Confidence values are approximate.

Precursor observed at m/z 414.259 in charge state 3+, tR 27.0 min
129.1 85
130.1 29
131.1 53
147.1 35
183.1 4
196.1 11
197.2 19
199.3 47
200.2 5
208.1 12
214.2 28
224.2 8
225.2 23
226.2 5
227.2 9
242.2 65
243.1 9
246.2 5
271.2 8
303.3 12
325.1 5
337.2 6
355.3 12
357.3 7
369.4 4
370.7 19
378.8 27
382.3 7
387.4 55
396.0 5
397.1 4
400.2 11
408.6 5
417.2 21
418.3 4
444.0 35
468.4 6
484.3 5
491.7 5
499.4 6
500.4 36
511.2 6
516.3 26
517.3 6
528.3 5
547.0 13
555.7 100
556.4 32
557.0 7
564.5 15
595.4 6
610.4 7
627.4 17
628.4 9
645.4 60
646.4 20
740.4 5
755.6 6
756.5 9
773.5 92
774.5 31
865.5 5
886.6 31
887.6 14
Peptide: LQIIKEVNGVK - high, 99%
PTMs: none
Elemental formula: C56H101N15O16
Intensity explained: 61%
Bonds covered: 10 of 10
Source protein: Peptidase S8 and S53 subtilisin kexin sedolisin (Ccel_3196, B8I0G0)
Order not shown by the fragments: none
Fragment matches: y(1)-H2O at 129.1, y(1) at 147.1, a(2) at 214.2, b(2)-H2O at 224.2, b(2)-NH3 at 225.2, b(2) at 242.2, y(2) at 246.2, y(3) at 303.3, b(3)-H2O at 337.2, b(3) at 355.3, y(7)++ at 387.4, y(4)-NH3 at 400.2, y(4) at 417.2, y(4) 13C at 418.3, y(8)++ at 444.0, b(4) at 468.4, y(9)++ at 500.4, y(5) at 516.3, y(5) 13C at 517.3, y(10)++ at 564.5, y(6)-H2O at 627.4, y(6)-H2O 13C at 628.4, y(6) at 645.4, y(6) 13C at 646.4, y(7)-NH3 at 756.5, y(7) at 773.5, y(7) 13C at 774.5, y(8) at 886.6, y(8) 13C at 887.6

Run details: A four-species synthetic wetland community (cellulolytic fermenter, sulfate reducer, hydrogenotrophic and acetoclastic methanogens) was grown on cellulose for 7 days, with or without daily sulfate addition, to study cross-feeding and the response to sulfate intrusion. Proteolysis: trypsin. Instrument used: LTQ Orbitrap Elite. Fragmentation used: HCD. Fragments were measured at unit resolution, so match them within 0.5 m/z.